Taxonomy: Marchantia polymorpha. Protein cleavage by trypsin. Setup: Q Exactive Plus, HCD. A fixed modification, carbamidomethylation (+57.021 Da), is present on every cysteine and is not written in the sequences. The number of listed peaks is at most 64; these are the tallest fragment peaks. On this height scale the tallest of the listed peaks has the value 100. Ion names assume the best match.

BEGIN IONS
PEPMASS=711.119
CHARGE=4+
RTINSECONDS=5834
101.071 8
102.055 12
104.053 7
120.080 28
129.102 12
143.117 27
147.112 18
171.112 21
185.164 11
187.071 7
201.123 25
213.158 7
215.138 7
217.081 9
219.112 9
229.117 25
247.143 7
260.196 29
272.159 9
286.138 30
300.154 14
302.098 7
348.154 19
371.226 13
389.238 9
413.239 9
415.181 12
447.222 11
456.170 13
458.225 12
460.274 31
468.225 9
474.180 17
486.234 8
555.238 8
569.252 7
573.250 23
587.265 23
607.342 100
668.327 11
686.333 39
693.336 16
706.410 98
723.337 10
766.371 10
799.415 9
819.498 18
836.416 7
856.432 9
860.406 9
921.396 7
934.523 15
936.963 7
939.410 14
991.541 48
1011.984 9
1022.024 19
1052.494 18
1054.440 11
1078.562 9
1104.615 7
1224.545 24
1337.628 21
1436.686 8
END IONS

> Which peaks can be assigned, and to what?
147.112 is y1 +K, 260.196 is y2 +I, 389.238 is y3 +E, 460.274 is y4 +A, 607.342 is y5 +F, 706.410 is y6 +V, 819.498 is y7 +I, 934.523 is y8 +D, 991.541 is y9 +G, 1104.615 is y10 +L, 936.963 is y17++, 1022.024 is y19++ +GI, 1078.562 is y20++ +I, 229.117 is b2 +ID, 286.138 is b3 +G, 415.181 is b4 +E, 587.265 is b6 +TA, 686.333 is b7 +V, 799.415 is b8 +I, 856.432 is b9 +G, 1011.984 is b20++, 129.102 is y1-H2O, 371.226 is y3-H2O, 569.252 is b6-H2O, 668.327 is b7-H2O, 860.406 is b17-H2O++, 201.123 is a2, 143.117 is internal AV-CO, 171.112 is internal AV, 185.164 is internal VI-CO, 187.071 is internal GE, 213.158 is internal VI, 215.138 is internal IT, 217.081 is internal TD, 219.112 is internal FA, 247.143 is internal VF, 272.159 is internal TAV, 300.154 is internal ELG, 302.098 is internal DGE, 348.154 is internal FAE, 447.222 is internal VFAE, 458.225 is internal QSEL, 101.071 is imm(Q), 102.055 is imm(E), 120.080 is imm(F)

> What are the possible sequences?
1. IDGETAVIGITDHAQSELGDIVFAEIK - very strong